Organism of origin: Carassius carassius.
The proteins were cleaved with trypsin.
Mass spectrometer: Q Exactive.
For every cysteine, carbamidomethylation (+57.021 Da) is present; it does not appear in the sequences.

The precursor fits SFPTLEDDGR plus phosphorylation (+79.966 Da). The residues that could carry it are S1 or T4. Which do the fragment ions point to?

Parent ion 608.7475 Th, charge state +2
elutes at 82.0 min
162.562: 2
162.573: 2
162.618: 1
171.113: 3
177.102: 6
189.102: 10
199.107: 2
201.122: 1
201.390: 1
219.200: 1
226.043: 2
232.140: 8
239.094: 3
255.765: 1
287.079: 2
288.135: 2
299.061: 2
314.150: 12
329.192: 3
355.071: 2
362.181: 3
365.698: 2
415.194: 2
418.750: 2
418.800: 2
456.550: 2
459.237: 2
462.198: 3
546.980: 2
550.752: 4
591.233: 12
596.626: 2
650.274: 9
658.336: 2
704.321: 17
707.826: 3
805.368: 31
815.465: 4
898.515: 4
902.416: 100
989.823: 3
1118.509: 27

Assigned site S1: S(+79.97)FPTLEDDGR. Ion(s) y7 at 805.368 and y8 at 902.416: match for S1, no match for T4.

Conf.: 0.99
Fragment ions:
171.113: PT-28 internal
199.107: PT internal
232.140: y2
287.079: a2
314.150: b3-98
415.194: b4-98
462.198: y4
591.233: y5
704.321: y6
805.368: y7
902.416: y8